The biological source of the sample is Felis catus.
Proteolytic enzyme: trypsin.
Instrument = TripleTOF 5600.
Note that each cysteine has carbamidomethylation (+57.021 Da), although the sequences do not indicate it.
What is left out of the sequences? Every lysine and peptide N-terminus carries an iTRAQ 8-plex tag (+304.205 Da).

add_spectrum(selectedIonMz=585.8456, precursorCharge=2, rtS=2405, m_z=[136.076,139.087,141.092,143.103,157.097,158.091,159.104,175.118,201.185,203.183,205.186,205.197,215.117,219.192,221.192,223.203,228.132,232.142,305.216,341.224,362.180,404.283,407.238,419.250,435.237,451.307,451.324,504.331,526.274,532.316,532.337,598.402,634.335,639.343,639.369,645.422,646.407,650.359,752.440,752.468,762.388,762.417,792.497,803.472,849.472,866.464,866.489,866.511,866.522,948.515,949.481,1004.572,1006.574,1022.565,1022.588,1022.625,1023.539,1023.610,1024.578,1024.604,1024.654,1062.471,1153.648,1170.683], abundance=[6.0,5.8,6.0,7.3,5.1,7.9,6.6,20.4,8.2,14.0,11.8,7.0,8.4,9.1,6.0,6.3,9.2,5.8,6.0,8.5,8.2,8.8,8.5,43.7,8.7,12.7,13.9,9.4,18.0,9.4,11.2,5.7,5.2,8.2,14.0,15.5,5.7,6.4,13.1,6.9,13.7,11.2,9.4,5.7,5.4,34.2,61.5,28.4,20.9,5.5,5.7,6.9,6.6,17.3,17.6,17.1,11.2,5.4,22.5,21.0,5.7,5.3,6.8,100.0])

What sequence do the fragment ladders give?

The precursor is at m/z 585.8456, its charge is 2+, and its neutral mass is 1169.677 Da.

y fragments, read from the C-terminus, starting with one water and one proton (19.018):
y1 175.118: +156.100 = R
y2 232.142: +57.024 = G
y4 526.274: +294.132 = maybe F + F
y5 639.369: +113.095 = L/I
y6 752.440: +113.071 = L/I
What is left from the last y ion to MH+: 418.24 = N with the terminal +304.21

b ions: N-terminus first, starting mass one proton (1.007):
b1 419.250: +418.243 = N with the terminal +304.21
b2 532.337: +113.087 = L/I
b3 645.422: +113.085 = L/I
b4 792.497: +147.075 = F
(MH+ - H2O) less the final b ion: 360.18 = a gap (residues unknown)

Joining the ladders at b 792.497 and y 232.142: 147.05 = F

The match is NILFFGR (calculated mass 1169.686 Da). The masses do not tell L from I, so that choice is not read from the ladders.

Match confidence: 99%
Fragment annotation:
| m/z | ion |
|---|---|
| 175.118 | y1 |
| 232.142 | y2 |
| 526.274 | y4 |
| 639.369 | y5 |
| 752.440 | y6 |
| 419.250 | b1 |
| 532.337 | b2 |
| 645.422 | b3 |
| 792.497 | b4 |
| 158.091 | y1-17 |
| 215.117 | y2-17 |
| 362.180 | y3-17 |
| 1170.683 | parent |